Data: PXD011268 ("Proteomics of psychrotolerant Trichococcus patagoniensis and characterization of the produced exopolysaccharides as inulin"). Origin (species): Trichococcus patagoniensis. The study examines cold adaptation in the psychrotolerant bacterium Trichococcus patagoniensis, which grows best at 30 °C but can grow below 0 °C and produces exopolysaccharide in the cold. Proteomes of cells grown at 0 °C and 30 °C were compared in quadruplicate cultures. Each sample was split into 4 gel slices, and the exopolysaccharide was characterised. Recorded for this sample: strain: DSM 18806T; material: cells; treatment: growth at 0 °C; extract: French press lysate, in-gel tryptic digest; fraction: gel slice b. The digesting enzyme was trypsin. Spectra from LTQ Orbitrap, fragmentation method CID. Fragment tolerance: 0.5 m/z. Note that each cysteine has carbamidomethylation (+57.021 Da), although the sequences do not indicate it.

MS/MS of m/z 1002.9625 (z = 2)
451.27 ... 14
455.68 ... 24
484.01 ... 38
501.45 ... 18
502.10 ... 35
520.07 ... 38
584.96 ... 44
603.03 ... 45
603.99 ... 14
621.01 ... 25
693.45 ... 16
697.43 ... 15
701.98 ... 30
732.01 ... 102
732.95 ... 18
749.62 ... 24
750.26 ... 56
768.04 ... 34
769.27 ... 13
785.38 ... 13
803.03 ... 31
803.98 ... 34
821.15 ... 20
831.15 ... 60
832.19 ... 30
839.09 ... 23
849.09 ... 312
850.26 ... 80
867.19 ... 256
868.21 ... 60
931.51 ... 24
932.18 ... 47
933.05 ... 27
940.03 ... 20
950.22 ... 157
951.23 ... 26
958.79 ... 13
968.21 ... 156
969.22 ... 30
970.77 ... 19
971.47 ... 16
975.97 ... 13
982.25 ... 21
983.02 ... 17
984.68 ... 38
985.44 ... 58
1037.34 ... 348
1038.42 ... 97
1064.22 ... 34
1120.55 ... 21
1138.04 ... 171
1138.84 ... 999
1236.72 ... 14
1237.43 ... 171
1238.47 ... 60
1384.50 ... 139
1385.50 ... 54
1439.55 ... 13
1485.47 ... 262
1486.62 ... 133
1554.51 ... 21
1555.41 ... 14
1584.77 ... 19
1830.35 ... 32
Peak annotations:
* 1037.34 = y8
* 1138.04 = y9 +T
* 1237.43 = y10 +V
* 1384.50 = y11 +F
* 1485.47 = y12 +T
* 520.07 = b5
* 621.01 = b6 +T
* 768.04 = b7 +F
* 867.19 = b8 +V
* 968.21 = b9 +T
* 1439.55 = b13
* 1554.51 = b14 +D
* 502.10 = b5-H2O
* 603.03 = b6-H2O
* 750.26 = b7-H2O
* 849.09 = b8-H2O
* 950.22 = b9-H2O
* 603.99 = b6-H2O isotope
* 850.26 = b8-H2O isotope
* 868.21 = b8 isotope
* 951.23 = b9-H2O isotope
* 969.22 = b9 isotope
* 1038.42 = y8 isotope
* 1238.47 = y10 isotope
* 1385.50 = y11 isotope
* 1486.62 = y12 isotope
* 1555.41 = b14 isotope
Likeliest peptide: EGM[Oxidation]SVTFVTPNEMDYLR
Estimated confidence: high
Modified residues: oxidation on M3 | Formula: C86H133N21O30S2 | Calculated mass: 2003.8969 Da | Share of listed intensity explained: 58% | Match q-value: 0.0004 | Protein: DEAD-box ATP-dependent RNA helicase CshA (cshA, A0A2T5IF61) | Species: Trichococcus patagoniensis | Neutral mass: 2003.910 Da